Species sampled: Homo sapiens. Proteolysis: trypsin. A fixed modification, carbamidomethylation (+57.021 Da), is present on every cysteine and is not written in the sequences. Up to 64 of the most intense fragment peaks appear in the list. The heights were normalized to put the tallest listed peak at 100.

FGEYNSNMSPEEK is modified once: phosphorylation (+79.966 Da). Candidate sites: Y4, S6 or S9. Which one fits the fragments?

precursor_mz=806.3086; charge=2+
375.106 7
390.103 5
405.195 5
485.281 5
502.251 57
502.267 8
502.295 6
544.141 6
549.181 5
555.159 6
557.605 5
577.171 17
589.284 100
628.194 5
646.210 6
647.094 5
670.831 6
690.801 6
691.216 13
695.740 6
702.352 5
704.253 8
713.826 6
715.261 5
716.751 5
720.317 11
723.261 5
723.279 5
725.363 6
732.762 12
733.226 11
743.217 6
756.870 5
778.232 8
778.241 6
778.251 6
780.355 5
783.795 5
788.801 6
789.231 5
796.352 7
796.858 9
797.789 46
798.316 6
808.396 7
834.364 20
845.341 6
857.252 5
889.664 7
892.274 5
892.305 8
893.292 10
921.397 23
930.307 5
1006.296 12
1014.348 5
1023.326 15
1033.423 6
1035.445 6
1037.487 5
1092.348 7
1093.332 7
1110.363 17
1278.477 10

Y4 accounts for b4 at 577.171, b5 at 691.216 and y8 at 921.397, which S6 cannot do. Placement on Y4 fits y5 at 589.284, y7 at 834.364 and y8 at 921.397; placement on S9 does not. Site = Y4; peptide = FGEY(+79.97)NSNMSPEEK.

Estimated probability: 0.99
Identified fragments:
405.195	y3
502.251	y4
544.141	internal-GEY(+79.97)N
577.171	b4
589.284	y5
691.216	b5
695.740	y11-NH3++
704.253	y11++
720.317	y6
732.762	y12++
778.241	b6
797.789	p-NH3++
834.364	y7
892.274	b7
921.397	y8
1006.296	b8-NH3
1023.326	b8
1035.445	y9
1092.348	b9-H2O
1093.332	b9-NH3
1110.363	b9
1278.477	y10